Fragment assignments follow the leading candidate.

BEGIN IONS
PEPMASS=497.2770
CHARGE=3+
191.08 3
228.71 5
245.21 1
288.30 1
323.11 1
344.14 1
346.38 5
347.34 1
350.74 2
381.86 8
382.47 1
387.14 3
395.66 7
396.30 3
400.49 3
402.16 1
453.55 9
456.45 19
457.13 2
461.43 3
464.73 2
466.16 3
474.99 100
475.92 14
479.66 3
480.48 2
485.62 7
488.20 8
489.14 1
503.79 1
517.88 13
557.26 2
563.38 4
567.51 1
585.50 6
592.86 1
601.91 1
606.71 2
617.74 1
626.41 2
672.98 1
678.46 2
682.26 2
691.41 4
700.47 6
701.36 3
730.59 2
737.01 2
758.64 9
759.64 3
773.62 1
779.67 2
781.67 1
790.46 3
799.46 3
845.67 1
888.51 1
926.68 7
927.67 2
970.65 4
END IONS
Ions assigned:
ion	m/z
y(4)	456.45
y(4)++	228.71
y(5) +E	585.50
y(6) +D	700.47
y(7) +V	799.46
y(7)++	400.49
b(6)	563.38
b(7) +Q	691.41
b(7)++	346.38
b(8) +V	790.46
b(9)++ +D	453.55
b(10)++ +E	517.88
y(6) isotope	701.36
First choice: AGIHAIQVDEPAIR [very likely]
Modified residues: none
Mass error: +2.9 ppm
Matched intensity: 27%
From protein: 5-methyltetrahydropteroyltriglutamate--homocysteine S-methyltransferase (M408DRAFT_67761, A0A0C3AYI7)
Position in protein: 601-614
Precursor neutral mass: 1488.809 Da
Order not shown by the fragments: A1-I6, P11-R14

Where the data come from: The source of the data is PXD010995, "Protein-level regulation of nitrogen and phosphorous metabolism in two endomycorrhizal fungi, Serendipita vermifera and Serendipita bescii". Sample: Serendipita vermifera MAFF 305830. The sample: method: 2D LC-MS/MS, LTQ Orbitrap. The protease here was trypsin. Fragment m/z values are accurate only to about 0.5.